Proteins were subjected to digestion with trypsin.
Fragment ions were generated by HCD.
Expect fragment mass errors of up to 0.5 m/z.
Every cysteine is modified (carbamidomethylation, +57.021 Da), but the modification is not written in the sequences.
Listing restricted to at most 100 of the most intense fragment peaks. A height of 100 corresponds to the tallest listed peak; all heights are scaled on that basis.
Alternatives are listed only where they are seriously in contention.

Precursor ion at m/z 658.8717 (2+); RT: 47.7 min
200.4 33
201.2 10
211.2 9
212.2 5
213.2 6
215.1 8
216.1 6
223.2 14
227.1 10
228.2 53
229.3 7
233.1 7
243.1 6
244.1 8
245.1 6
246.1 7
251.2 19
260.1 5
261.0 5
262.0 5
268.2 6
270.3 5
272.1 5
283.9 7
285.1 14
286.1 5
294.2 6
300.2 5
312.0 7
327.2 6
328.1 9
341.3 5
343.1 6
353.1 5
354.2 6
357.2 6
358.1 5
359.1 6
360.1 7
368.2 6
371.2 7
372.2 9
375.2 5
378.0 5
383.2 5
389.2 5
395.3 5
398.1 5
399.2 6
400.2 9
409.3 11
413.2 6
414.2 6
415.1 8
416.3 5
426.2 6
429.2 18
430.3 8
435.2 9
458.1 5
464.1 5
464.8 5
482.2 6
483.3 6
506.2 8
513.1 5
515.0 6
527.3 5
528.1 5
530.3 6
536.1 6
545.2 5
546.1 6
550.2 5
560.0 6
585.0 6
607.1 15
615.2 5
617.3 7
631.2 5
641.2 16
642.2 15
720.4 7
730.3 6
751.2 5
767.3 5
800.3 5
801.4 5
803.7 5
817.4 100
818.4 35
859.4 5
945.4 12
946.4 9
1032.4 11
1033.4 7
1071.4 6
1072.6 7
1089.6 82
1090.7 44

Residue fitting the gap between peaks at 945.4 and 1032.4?
The distance between the peaks is 87.0, which fits the residue mass of serine (S), 87.0.

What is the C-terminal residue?
The residue is arginine (R).

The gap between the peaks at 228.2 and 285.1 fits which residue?
It works out to 56.9, which fits glycine (G) (residue mass 57.0).

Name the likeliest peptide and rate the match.
NIGSQPLTAFIR
Estimated probability: 0.99
Alternatives: n/a

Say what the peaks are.
435.2 y3
506.2 y4
720.4 y6
817.4 y7
409.3 y7²⁺
945.4 y8
1032.4 y9
1089.6 y10
228.2 b2
285.1 b3
372.2 b4
400.2 y7-H2O²⁺
354.2 b4-H2O
482.2 b5-H2O
818.4 y7 iso1
946.4 y8 iso1
1033.4 y9 iso1
1090.7 y10 iso1

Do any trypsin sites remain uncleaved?
No missed cleavages.

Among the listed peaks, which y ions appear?
y3, y4, y6, y7, y8, y9 and y10.

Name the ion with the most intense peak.
For m/z 817.4, the assignment is y7: the last 7 residues (PLTAFIR), charge 1+.